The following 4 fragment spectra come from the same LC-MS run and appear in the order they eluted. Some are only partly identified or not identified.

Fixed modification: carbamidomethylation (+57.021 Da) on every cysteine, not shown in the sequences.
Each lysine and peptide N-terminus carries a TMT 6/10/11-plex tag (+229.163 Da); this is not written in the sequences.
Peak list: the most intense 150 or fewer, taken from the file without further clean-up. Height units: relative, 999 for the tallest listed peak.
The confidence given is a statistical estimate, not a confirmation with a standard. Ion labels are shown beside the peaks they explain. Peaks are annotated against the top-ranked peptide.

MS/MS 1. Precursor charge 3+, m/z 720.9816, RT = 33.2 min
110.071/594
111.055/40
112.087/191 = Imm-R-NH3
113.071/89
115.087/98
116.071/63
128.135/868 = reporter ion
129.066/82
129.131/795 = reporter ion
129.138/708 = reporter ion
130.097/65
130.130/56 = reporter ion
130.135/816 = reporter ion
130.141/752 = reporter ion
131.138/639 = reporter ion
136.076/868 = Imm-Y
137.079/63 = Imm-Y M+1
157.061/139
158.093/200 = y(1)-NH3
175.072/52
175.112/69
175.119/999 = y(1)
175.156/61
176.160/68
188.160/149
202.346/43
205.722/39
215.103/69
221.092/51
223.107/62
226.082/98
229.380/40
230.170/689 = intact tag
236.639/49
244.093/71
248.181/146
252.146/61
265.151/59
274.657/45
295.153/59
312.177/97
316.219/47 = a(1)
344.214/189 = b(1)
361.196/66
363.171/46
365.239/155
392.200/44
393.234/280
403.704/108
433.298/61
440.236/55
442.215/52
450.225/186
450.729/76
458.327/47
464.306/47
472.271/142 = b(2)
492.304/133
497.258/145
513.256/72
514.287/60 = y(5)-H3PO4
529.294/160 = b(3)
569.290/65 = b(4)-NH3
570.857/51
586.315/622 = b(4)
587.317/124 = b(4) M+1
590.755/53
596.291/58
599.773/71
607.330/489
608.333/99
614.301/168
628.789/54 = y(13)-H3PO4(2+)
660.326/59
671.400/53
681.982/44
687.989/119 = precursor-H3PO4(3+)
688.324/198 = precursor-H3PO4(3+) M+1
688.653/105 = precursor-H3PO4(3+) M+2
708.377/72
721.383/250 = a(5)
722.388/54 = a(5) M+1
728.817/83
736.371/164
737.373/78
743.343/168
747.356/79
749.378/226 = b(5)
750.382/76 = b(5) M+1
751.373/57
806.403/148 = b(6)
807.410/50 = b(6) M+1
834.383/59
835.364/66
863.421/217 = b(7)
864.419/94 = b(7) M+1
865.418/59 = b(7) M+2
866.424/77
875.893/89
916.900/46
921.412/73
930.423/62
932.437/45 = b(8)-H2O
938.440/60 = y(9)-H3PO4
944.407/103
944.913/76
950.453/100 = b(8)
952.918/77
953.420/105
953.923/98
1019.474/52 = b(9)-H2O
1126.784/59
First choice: NQGGYGGSSSSSSYGS[Phospho]GRR isolated at M+1 (0.55); NQGGYGGSSSSSS[Phospho]YGSGRR isolated at M+1 (0.10); NQGGYGGSSSSS[Phospho]SYGSGRR isolated at M+1 (0.10); NQGGYGGSSSS[Phospho]SSYGSGRR isolated at M+1 (0.10)
Neutral mass: 2159.923 Da (M+1 peak)

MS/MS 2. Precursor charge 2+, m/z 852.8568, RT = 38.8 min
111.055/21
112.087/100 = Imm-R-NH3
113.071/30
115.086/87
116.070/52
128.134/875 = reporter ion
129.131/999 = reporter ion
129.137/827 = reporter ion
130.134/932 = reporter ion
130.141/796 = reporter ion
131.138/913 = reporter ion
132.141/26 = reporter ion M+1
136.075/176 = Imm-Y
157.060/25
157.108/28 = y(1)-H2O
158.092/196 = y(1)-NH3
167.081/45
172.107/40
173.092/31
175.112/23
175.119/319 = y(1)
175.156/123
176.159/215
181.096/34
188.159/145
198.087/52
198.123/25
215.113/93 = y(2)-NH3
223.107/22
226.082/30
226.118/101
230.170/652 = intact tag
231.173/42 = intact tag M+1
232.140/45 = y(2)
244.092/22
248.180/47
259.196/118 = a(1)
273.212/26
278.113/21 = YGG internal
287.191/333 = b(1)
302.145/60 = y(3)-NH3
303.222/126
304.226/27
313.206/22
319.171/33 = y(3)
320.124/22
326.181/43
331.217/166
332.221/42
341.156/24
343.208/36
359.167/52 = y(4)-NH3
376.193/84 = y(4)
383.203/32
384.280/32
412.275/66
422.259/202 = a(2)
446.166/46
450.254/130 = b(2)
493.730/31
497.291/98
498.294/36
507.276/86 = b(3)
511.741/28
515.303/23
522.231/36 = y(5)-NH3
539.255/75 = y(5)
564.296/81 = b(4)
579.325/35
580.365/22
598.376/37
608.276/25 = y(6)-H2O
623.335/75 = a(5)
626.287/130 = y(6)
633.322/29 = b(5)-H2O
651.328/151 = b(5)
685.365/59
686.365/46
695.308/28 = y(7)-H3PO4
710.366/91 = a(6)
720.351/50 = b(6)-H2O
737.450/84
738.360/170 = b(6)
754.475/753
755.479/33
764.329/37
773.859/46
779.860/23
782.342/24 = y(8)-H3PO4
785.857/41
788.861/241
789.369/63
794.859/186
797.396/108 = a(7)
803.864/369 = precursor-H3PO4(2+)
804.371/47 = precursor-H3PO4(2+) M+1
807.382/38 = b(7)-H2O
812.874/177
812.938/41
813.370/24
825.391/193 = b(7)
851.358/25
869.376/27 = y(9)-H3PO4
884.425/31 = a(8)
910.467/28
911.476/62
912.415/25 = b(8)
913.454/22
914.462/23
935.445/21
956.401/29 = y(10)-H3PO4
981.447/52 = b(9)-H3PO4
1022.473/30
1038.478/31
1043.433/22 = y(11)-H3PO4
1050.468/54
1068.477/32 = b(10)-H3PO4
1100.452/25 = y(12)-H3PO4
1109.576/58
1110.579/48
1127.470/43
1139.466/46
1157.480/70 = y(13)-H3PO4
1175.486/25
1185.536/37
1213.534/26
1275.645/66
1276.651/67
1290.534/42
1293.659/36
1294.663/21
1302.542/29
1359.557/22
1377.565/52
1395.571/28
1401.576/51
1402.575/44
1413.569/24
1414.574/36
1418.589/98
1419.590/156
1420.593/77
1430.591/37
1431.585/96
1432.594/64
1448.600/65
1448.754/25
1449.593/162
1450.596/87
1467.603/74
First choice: GYGGSSSSS[Phospho]SYGSGR (0.90); GYGGSSSS[Phospho]SSYGSGR (0.10)
Neutral mass: 1703.699 Da; Cleavage: one end was not made by the enzyme

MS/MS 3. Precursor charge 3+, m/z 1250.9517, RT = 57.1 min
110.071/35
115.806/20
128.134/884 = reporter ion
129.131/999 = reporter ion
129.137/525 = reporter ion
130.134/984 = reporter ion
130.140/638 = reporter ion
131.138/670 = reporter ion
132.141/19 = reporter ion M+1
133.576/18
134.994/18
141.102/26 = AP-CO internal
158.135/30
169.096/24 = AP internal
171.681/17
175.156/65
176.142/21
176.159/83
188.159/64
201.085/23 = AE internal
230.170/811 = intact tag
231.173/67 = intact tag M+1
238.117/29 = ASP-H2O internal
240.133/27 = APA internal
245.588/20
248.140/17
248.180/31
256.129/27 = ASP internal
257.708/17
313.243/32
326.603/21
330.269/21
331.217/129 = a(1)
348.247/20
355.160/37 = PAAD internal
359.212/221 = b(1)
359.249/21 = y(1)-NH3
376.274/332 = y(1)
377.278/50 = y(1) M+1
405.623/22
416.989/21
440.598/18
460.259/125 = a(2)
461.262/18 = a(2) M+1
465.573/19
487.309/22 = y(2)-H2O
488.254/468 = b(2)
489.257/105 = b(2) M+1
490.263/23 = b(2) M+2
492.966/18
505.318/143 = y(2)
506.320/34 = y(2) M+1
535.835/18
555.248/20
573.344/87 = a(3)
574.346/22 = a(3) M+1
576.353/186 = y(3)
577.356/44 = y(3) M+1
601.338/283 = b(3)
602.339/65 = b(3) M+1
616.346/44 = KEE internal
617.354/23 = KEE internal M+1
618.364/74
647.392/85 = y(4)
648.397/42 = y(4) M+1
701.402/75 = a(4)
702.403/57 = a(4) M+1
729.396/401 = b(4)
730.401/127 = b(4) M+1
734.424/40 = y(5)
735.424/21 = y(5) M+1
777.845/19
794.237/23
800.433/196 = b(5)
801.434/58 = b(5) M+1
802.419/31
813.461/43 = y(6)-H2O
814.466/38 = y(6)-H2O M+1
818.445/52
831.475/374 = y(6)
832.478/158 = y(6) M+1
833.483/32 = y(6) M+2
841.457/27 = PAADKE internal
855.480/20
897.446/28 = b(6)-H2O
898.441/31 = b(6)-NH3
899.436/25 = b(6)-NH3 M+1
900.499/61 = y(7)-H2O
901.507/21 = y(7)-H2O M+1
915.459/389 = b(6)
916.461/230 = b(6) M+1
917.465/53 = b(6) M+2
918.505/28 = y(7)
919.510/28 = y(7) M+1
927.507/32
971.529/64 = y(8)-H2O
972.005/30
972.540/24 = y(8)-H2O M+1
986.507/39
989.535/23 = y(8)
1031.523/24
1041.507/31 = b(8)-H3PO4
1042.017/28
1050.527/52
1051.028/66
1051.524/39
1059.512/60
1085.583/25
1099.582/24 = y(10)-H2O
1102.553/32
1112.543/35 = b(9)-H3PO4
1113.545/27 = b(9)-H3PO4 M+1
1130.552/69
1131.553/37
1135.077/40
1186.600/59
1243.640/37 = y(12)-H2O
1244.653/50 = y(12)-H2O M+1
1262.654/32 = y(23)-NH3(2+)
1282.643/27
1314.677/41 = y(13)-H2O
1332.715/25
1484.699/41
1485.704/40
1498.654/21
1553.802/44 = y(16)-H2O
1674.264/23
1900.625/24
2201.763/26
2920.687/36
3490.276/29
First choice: EELQAN[Deamidated]GS[Phospho]APAADKEEPAAAGSGAASPSAAEK (0.90)
Neutral mass: 3749.833 Da

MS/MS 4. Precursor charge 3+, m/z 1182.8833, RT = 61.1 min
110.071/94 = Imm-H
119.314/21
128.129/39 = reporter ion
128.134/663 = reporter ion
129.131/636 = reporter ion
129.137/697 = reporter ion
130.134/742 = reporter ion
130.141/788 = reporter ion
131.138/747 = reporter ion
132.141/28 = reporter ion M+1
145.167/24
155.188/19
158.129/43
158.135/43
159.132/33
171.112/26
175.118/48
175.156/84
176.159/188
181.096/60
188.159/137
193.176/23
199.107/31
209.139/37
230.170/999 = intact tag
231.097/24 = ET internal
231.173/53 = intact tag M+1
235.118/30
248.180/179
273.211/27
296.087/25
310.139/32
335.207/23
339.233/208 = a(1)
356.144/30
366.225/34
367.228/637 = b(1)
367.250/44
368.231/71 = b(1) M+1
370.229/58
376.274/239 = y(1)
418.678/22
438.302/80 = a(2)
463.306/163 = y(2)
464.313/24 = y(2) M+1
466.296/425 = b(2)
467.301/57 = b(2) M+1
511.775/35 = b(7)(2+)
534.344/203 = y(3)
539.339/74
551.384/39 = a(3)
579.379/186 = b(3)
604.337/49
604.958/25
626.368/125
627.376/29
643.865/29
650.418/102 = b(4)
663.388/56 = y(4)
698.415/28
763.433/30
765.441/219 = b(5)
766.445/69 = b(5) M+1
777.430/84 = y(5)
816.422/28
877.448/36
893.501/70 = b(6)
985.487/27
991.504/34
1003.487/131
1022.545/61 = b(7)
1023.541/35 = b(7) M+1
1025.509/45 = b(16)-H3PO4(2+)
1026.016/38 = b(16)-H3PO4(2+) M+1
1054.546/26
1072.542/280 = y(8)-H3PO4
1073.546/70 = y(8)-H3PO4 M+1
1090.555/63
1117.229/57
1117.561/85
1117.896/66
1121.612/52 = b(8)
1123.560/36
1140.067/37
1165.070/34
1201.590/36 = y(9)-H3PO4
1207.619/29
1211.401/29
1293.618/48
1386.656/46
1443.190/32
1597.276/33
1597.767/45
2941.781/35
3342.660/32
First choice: HVIADQEVMETNRVES[Phospho]VEPS[Phospho]ENEASK isolated at M+1 (0.70); HVIADQEVMET[Phospho]NRVESVEPS[Phospho]ENEASK isolated at M+1 (0.25)
Neutral mass: 3545.628 Da (M+1 peak)

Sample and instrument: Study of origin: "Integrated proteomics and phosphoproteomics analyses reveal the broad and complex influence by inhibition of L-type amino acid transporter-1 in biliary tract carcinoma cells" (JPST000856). Material from Homo sapiens was analysed. Conditions of this sample: strain: KKU-213; material: biliary tract cancer cells; extract: IMAC phosphopeptide enrichment. Protease: trypsin. Data acquired on Q Exactive.